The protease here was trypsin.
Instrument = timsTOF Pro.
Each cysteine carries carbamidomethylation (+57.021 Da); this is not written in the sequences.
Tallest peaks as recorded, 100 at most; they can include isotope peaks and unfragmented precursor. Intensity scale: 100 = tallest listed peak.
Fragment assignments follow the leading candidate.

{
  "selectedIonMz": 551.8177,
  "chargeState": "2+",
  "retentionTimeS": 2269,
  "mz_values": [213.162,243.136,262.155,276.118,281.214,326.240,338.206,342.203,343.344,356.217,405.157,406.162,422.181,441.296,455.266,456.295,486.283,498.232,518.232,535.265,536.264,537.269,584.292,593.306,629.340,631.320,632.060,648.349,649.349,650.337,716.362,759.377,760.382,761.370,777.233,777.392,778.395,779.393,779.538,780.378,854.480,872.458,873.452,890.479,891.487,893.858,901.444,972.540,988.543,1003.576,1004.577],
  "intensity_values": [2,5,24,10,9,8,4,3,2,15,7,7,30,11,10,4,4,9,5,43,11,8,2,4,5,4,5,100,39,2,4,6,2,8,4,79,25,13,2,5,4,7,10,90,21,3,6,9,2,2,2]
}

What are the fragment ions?
262.16 is y2; 422.18 is y3; 535.27 is y4; 648.35 is y5; 777.39 is y6; 890.48 is y7; 1003.58 is y8; 213.16 is b2; 326.24 is b3; 405.16 is y3-NH3; 518.23 is y4-NH3; 631.32 is y5-NH3; 759.38 is y6-H2O; 872.46 is y7-H2O; 873.45 is y7-NH3; 338.21 is internal LIE-H2O; 356.22 is internal LIE; 536.26 is y4+i; 649.35 is y5+i; 760.38 is y6-H2O+i; 778.40 is y6+i; 779.39 is y6+2i; 891.49 is y7+i; 1004.58 is y8+i

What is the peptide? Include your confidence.
VLIEILCSR 0.99

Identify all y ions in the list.
y2, y3, y4, y5, y6, y7 and y8.

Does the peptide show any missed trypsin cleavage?
None.

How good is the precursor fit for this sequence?
Against the calculated m/z of 551.8181, the error is -0.7 ppm.

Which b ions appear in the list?
b2 and b3.